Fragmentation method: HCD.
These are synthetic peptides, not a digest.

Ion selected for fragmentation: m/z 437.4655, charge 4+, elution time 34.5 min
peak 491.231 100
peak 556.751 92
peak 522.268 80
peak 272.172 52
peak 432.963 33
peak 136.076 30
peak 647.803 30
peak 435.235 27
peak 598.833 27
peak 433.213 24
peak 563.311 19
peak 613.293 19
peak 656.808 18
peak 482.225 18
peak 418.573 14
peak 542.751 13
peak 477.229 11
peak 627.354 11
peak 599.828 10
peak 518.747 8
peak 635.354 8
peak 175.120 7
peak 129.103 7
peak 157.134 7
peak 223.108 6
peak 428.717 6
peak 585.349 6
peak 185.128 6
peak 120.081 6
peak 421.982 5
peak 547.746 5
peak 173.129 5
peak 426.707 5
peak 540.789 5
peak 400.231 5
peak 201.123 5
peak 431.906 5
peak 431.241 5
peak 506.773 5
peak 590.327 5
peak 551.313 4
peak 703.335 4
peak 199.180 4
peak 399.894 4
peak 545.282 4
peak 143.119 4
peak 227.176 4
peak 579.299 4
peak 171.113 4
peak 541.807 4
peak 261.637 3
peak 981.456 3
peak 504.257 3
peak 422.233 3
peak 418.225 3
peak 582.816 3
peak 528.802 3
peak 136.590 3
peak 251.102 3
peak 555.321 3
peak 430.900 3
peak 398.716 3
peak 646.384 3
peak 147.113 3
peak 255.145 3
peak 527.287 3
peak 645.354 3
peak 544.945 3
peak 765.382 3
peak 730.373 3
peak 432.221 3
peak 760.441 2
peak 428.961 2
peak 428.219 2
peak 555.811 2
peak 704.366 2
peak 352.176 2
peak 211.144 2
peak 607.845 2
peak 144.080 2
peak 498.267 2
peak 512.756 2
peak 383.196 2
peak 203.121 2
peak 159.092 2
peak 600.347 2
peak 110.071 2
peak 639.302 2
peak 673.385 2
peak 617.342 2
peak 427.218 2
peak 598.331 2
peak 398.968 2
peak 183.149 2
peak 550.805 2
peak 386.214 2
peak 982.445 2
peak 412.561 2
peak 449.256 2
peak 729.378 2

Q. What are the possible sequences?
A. LGRDHWSEMLSYPR
ID confidence: 0.99
Lower-ranked matches: none

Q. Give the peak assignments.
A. 110.07 imm. H, 136.08 imm. Y, 136.59 y2 2+, 143.12 a2, 159.09 imm. W, 171.11 b2, 173.13 int LS-CO, 175.12 y1, 201.12 int LS, 223.11 int SY-CO, 251.10 int SY, 255.15 y2-NH3, 261.64 y4 2+, 272.17 y2, 383.20 b6 2+, 426.71 b7 2+, 432.96 precursor-H2O 4+, 433.21 precursor-NH3 4+, 435.24 y3, 482.23 b8-H2O 2+, 491.23 b8 2+, 504.26 y4-H2O, 522.27 y4, 547.75 b9-H2O 2+, 556.75 b9 2+, 579.30 b5, 613.29 b10 2+, 617.34 y5-H2O, 635.35 y5, 647.80 b11-H2O 2+, 656.81 b11 2+, 765.38 b6, 981.46 b8

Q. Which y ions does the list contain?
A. y1, y2, y3, y4 and y5.

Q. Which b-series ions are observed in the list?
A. b2, b5, b6, b7, b8, b9, b10 and b11.